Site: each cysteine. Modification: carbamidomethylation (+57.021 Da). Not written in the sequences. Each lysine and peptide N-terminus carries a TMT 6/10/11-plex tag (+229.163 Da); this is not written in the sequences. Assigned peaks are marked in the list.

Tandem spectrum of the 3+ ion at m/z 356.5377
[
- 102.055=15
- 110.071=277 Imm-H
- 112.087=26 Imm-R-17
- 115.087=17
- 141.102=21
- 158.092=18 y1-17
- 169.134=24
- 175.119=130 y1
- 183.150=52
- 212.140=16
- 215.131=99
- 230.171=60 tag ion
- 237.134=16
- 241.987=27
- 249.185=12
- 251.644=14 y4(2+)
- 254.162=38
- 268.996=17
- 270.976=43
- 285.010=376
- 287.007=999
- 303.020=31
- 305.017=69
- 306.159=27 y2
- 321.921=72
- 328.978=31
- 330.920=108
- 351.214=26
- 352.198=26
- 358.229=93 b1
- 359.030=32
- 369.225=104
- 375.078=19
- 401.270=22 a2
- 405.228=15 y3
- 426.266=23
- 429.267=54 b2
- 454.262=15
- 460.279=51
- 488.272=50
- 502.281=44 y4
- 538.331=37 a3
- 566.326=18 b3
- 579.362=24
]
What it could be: {"QAHPVMR": 0.99}
PTMs: only the fixed ones | Molecular formula: C43[13C]4H79N14[15N]O11S | Intensity explained: 25% | Cleavages seen: 6 of 6 | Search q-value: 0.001 | Species: Homo sapiens | Observed mass: 1066.591 Da

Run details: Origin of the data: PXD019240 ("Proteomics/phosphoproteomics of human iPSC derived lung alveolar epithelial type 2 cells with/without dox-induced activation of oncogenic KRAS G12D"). The sample material stems from Homo sapiens. Sample details: strain: iPSC line with NKX2-1 GFP and SFTPC tdTomato reporters; material: iPSC-derived alveolar epithelial type 2 cells; genotype: doxycycline-inducible KRAS G12D in AAVS1; extract: whole proteome; tmt mix: doxycycline vs vehicle. Proteolysis was carried out with trypsin. The peptides were measured on Q Exactive HF-X. Fragment peaks have been charge-reduced to 1+ wherever their charge could be determined.